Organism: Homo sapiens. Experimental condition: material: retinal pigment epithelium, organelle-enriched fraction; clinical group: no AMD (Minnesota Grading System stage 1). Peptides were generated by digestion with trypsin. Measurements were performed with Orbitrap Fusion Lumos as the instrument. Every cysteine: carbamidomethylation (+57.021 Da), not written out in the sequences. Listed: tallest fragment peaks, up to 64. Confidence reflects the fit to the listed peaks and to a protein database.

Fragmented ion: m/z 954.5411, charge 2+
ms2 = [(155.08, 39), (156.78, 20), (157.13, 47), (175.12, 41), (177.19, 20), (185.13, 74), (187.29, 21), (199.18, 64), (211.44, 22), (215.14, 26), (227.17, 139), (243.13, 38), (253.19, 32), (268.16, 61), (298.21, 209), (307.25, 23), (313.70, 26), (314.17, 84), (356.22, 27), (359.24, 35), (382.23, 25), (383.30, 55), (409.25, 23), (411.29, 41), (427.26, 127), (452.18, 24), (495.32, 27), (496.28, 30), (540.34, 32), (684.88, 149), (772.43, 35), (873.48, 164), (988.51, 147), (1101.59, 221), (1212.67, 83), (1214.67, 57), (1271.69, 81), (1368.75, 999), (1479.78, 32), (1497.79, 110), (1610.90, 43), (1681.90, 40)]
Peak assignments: 1368.75 -> y13, 1101.59 -> y10, 298.21 -> b3, 873.48 -> y8, 684.88 -> y13++, 988.51 -> y9, 227.17 -> b2, 427.26 -> int(LALE), 1497.79 -> y14, 314.17 -> int(ALE), 1271.69 -> y12, 185.13 -> int(LA), 199.18 -> a2, 268.16 -> int(PGI), 1214.67 -> y11, 383.30 -> a4, 157.13 -> int(LA-CO), 175.12 -> y1, 411.29 -> b4, 1681.90 -> y16, 155.08 -> int(PG), 243.13 -> int(LE), 772.43 -> y7, 359.24 -> y3, 540.34 -> b5, 1479.78 -> y14-H2O, 496.28 -> int(PGILD)
Ranking:
* LLALEPGILDTANVEALR (0.99)
Modifications: none | Chemical formula: C85H146N22O27 | Calculated monoisotopic mass: 1907.0728 Da | Source protein: Vasorin (VASN, Q6EMK4) | Taxon: Homo sapiens | Order not shown by the fragments: A12-E15, A16-L17